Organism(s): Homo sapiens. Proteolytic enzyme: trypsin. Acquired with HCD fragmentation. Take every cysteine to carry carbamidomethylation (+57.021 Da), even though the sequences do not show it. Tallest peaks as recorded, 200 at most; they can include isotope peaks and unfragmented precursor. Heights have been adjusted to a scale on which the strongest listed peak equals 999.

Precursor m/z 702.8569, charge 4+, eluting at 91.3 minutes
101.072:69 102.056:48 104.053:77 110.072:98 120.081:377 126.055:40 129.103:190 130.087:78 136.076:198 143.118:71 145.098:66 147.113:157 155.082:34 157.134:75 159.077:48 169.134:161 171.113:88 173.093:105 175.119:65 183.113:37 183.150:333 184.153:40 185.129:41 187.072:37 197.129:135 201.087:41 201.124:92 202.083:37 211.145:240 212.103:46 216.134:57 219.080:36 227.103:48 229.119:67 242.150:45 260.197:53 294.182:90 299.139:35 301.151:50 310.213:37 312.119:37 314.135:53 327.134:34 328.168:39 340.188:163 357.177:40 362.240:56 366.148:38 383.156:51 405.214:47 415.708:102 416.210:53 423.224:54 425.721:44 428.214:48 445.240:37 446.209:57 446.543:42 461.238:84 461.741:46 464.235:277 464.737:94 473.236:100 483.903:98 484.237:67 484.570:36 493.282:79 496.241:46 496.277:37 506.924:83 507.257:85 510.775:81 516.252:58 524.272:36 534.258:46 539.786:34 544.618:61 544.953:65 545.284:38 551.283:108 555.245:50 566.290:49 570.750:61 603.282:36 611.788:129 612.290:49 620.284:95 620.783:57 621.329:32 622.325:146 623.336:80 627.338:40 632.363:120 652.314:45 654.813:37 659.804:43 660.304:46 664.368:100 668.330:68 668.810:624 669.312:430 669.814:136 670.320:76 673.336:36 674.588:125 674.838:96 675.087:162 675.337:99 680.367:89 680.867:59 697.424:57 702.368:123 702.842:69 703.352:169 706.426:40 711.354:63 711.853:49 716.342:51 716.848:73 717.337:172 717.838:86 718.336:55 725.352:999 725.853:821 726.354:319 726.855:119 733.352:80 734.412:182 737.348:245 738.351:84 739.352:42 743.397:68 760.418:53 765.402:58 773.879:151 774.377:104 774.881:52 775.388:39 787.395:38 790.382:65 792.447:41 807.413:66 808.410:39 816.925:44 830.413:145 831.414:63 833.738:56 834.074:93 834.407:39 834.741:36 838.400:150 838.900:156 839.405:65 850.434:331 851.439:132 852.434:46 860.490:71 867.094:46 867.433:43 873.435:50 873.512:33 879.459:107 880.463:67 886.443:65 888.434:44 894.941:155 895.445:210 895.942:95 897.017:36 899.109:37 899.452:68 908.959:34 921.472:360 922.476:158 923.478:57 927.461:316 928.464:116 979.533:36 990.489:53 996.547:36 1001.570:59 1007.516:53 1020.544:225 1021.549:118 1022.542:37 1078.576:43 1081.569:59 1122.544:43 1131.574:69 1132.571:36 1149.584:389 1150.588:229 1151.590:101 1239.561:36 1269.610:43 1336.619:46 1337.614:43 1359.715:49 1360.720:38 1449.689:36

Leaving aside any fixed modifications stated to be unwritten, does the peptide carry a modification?
Negative.

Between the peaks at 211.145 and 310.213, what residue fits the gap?
Between the peaks lies a gap of 99.068, matching valine (V), for which the residue mass is 99.068.

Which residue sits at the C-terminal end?
Lysine, i.e. K.

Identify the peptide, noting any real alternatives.
IPVMYQHHTDLNPIEVAIDEMSKK
Confidence: very high, 99%

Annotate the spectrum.
m/z 101.072: imm. Q
m/z 102.056: imm. E
m/z 104.053: imm. M
m/z 110.072: imm. H
m/z 129.103: y1-H2O+
m/z 130.087: y1-NH3+
m/z 136.076: imm. Y
m/z 143.118: int VA-CO
m/z 147.113: y1+
m/z 157.134: int AI-CO
m/z 169.134: int PV-CO
m/z 171.113: int VA
m/z 183.150: a2+
m/z 184.153: a2+ isotope
m/z 185.129: int AI
m/z 197.129: int PV
m/z 201.124: int DL-CO
m/z 211.145: b2+
m/z 212.103: int NP
m/z 216.134: int SK
m/z 219.080: int MS
m/z 229.119: int DL
m/z 310.213: b3+
m/z 328.168: int PVM
m/z 340.188: int PIE
m/z 362.240: y3+
m/z 425.721: y7++
m/z 461.238: y8++
m/z 461.741: y8++ isotope
m/z 483.903: b12+++
m/z 484.237: b12+++ isotope
m/z 484.570: b12+++ 2nd isotope
m/z 493.282: y4+
m/z 510.775: y9++
m/z 516.252: b13+++
m/z 566.290: y10-H2O++
m/z 611.788: b10++
m/z 612.290: b10++ isotope
m/z 622.325: y5+
m/z 668.330: b11++
m/z 674.588: y23++++
m/z 674.838: y23++++ isotope
m/z 675.087: y23++++ 2nd isotope
m/z 675.337: y23++++ 3rd isotope
m/z 680.367: y12++
m/z 680.867: y12++ isotope
m/z 716.342: b12-H2O++
m/z 716.848: b12-H2O++ isotope
m/z 725.352: b12++
m/z 725.853: b12++ isotope
m/z 726.354: b12++ 2nd isotope
m/z 726.855: b12++ 3rd isotope
m/z 737.348: y6+
m/z 738.351: y6+ isotope
m/z 739.352: y6+ 2nd isotope
m/z 773.879: b13++
m/z 774.377: b13++ isotope
m/z 774.881: b13++ 2nd isotope
m/z 775.388: b13++ 3rd isotope
m/z 830.413: b14++
m/z 833.738: y21+++
m/z 834.074: y21+++ isotope
m/z 834.407: y21+++ 2nd isotope
m/z 834.741: y21+++ 3rd isotope
m/z 850.434: y7+
m/z 851.439: y7+ isotope
m/z 852.434: y7+ 2nd isotope
m/z 894.941: b15++
m/z 895.445: b15++ isotope
m/z 895.942: b15++ 2nd isotope
m/z 899.109: y23+++
m/z 921.472: y8+
m/z 922.476: y8+ isotope
m/z 923.478: y8+ 2nd isotope
m/z 1020.544: y9+
m/z 1021.549: y9+ isotope
m/z 1131.574: y10-H2O+
m/z 1132.571: y10-H2O+ isotope
m/z 1149.584: y10+
m/z 1150.588: y10+ isotope
m/z 1151.590: y10+ 2nd isotope
m/z 1359.715: y12+
m/z 1360.720: y12+ isotope
m/z 1449.689: b12+